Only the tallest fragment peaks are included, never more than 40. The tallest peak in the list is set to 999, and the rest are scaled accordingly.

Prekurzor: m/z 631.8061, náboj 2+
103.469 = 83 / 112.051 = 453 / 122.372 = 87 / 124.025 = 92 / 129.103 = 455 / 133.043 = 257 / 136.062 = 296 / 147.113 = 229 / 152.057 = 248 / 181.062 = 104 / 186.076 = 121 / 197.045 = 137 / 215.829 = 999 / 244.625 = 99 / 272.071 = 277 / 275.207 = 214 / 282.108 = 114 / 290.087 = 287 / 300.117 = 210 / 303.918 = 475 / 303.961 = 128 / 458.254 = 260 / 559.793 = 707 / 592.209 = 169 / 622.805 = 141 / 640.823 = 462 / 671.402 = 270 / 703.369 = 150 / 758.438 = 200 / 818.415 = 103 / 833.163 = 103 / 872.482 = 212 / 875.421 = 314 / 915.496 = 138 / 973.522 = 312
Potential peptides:
#1 (ac)-SC(cam)TNSPEAVKK	firm, 99%
PTMs: acetylation on the N-terminus and carbamidomethylation on C2 | Chemical formula: C51H87N15O20S | Calculated mass: 1261.5973 Da | Explained intensity: 31% | Protein match: Protein MON2 homolog (Mon2, Q80TL7) | Protein positions: 2-12 | Organism: Mus musculus | Stretches of unproven order: S1-C2, P6-V9
Peak identities: 129.10 y1-H2O, 133.04 imm. C(cam), 147.11 y1, 272.07 b2-H2O, 275.21 y2, 592.21 b5, 622.81 p-H2O++, 671.40 y6, 758.44 y7, 872.48 y8, 973.52 y9

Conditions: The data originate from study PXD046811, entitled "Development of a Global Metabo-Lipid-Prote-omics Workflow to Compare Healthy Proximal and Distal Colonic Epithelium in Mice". Taxonomy: Mus musculus. Recorded for this sample: genotype: wild type; health: healthy. The enzyme used for digestion was trypsin. Instrument = Q Exactive HF-X; fragmentation = HCD.